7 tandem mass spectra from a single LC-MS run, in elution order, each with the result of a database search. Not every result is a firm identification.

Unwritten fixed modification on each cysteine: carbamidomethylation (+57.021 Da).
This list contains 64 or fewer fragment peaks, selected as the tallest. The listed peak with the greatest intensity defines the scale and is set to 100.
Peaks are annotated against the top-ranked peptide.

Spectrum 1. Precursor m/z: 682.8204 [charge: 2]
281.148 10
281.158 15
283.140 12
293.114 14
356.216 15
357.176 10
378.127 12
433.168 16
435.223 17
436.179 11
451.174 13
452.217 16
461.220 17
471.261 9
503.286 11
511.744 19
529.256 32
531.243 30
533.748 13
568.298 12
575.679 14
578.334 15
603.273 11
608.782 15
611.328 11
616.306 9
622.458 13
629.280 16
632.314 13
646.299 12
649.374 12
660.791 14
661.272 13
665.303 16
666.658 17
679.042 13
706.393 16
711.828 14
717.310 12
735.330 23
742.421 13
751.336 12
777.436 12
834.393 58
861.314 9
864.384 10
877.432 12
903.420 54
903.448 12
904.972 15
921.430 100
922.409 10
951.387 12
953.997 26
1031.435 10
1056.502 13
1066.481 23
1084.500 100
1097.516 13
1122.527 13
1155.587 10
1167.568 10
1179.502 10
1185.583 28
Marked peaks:
281.15  y_2
452.22  b_9-H2O++
461.22  b_9++
531.24  y_4
533.75  b_10-H2O++
717.31  b_7-H2O
735.33  b_7
834.39  b_8
903.42  b_9-H2O
921.43  b_9
1056.50  a_10
1066.48  b_10-H2O
1084.50  b_10
First choice: ADGKYEAVSYVY
Reliability: 90%
Modified residues: none | Monoisotopic mass: 1363.6296 Da | Matched intensity: 40%

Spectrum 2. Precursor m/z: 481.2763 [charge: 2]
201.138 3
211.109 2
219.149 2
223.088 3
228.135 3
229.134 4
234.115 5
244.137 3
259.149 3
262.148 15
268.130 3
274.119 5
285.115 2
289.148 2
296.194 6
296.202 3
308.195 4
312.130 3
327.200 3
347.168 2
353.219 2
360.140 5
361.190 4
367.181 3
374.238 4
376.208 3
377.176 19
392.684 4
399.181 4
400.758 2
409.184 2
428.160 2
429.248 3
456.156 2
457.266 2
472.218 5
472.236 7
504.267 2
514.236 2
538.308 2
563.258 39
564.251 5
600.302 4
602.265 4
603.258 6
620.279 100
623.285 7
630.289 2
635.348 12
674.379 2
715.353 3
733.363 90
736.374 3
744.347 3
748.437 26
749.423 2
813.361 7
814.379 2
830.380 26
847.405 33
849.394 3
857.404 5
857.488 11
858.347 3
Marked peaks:
327.20  b_3
374.24  y_3
635.35  y_5
748.44  y_6
First choice: NVLNFVQK
Reliability: 85%
Modified residues: none | Monoisotopic mass: 960.5393 Da | Matched intensity: 8%
Likely interfering peptide: LNLGWDSR [z=2] - b_2 228.14, y_3 377.18, y_4 563.26, y_5 620.28, y_6 733.36, y_7 847.41

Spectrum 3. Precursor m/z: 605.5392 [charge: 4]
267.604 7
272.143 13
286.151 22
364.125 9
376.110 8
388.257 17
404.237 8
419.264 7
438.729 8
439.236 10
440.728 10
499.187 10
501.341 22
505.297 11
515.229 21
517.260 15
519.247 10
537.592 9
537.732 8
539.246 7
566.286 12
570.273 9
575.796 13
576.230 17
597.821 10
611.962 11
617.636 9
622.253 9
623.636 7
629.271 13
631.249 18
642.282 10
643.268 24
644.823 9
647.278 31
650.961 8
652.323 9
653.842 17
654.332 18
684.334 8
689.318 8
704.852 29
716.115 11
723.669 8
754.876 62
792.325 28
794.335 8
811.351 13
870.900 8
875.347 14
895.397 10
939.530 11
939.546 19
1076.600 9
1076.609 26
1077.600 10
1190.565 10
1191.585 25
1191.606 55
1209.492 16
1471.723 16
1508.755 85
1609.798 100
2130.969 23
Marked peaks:
388.26  y_4
501.34  y_5
515.23  b_5-H2O
629.27  b_6-H2O
644.82  y_12-H2O++
647.28  b_6
653.84  y_12++
754.88  y_14++
792.33  b_7-H2O
939.55  y_9
1076.60  y_10
1077.60  y_10 isotope
1508.76  y_14
1609.80  y_15
2130.97  y_19-H2O
First choice: QAAFDNYTTTDDHGMHIIGLAK
Reliability: 90%
Modified residues: none | Monoisotopic mass: 2418.1274 Da | Matched intensity: 42%

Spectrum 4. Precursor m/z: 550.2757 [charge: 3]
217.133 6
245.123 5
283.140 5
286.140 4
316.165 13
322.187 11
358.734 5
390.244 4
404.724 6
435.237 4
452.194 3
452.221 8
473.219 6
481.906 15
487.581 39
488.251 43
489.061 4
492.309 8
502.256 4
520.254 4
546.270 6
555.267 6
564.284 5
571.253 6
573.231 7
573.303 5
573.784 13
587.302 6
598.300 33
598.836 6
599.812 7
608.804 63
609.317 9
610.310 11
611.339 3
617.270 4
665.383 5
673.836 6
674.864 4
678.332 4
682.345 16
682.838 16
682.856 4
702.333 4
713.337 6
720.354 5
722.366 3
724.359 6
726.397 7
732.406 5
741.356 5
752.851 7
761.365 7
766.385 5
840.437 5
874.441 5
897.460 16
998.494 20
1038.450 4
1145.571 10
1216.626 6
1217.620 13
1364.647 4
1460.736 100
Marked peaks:
286.14  b_3
316.17  internal-PFA
322.19  y_2
487.58  y_12+++
564.28  y_9-H2O++
598.30  y_4
599.81  y_10-H2O++
608.80  y_10++
673.84  y_11-NH3++
682.35  y_11++
722.37  y_12-NH3++
726.40  y_5
840.44  y_6
897.46  y_7
1145.57  y_9
1216.63  y_10
1460.74  y_12
First choice: TSPFAFTGNKFEFR
Reliability: 99%
Modified residues: none | Monoisotopic mass: 1647.8045 Da | Matched intensity: 50%

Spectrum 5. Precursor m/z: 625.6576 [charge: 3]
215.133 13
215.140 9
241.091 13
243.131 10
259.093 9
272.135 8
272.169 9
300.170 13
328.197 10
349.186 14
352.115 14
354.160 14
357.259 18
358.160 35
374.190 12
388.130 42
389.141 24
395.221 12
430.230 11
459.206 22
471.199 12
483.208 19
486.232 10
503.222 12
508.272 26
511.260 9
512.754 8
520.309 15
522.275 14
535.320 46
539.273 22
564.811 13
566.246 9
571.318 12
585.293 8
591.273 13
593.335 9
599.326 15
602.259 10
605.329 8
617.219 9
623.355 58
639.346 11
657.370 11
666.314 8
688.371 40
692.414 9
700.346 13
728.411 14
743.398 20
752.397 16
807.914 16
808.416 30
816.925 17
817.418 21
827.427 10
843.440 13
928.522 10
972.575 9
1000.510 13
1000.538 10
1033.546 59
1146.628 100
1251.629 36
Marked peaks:
215.14  a_2
243.13  b_2
354.16  b_3-H2O
358.16  internal-EEV
483.21  b_4-H2O
508.27  y_9-H2O++
520.31  y_4
564.81  y_10-H2O++
623.36  y_11++
657.37  y_5
728.41  y_6
743.40  y_13-H2O++
752.40  y_13++
807.91  y_14-H2O++
808.42  y_14-NH3++
816.93  y_14++
1033.55  y_9
1146.63  y_10
First choice: EIEEEVLGTFAHYPLK
Reliability: 50%
Next best: EIEEEVLGTFAHYPIK (50%)
The sequence fits with Ile and with Leu.

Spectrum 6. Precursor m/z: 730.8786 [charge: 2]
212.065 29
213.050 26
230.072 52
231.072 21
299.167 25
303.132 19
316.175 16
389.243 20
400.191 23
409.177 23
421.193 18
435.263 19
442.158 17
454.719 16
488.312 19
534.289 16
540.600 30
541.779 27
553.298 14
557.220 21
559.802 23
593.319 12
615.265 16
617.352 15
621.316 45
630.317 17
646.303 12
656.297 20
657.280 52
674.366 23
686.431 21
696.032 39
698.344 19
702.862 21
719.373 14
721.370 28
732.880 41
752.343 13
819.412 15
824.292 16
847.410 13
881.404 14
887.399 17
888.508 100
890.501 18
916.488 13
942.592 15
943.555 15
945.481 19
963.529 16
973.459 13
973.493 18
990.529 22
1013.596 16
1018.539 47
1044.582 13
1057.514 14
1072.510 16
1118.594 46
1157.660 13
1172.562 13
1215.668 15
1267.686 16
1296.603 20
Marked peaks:
212.07  b_2-H2O
213.05  b_2-NH3
389.24  y_3
488.31  y_4
559.80  y_10++
617.35  y_5
656.30  b_6-H2O
657.28  b_6-NH3
674.37  y_6
888.51  y_8
973.46  b_9
1072.51  b_10
1118.59  y_10
First choice: DNITETLGEVLEK
Reliability: 99%
Modified residues: none | Monoisotopic mass: 1459.7406 Da | Matched intensity: 28%

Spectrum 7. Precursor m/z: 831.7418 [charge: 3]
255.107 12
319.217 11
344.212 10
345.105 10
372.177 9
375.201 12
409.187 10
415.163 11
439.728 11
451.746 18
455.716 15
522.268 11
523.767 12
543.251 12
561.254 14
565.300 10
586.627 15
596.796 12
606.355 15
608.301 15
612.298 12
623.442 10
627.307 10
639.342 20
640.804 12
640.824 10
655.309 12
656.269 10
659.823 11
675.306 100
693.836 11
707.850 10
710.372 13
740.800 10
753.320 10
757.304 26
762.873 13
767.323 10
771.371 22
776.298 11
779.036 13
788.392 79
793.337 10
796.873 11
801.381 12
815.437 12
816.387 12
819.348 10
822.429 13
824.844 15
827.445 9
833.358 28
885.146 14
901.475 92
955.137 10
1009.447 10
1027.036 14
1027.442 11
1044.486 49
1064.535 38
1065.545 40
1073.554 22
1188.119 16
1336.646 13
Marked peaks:
375.20  internal-NFI
523.77  y_9-H2O++
543.25  y_5-H2O
561.25  y_5
596.80  y_10++
655.31  b_6
659.82  y_12-H2O++
675.31  y_6
771.37  y_7-NH3
788.39  y_7
901.48  y_8
1027.44  b_9-NH3
1044.49  b_9
1064.54  y_9
1065.55  y_9 isotope
1336.65  y_12
First choice: IGSSYFQNFIGSQYILNENGNK
Reliability: 90%
Modified residues: none | Monoisotopic mass: 2492.1972 Da | Matched intensity: 46%

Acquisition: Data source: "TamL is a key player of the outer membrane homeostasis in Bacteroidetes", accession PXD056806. Source organism: Flavobacterium johnsoniae. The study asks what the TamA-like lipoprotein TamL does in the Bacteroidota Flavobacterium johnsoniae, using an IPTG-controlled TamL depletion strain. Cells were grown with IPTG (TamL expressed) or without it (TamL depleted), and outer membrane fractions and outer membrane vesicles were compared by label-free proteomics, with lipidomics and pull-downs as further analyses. Sample conditions: medium: CYE medium. Digested with trypsin. The instrument was timsTOF Pro.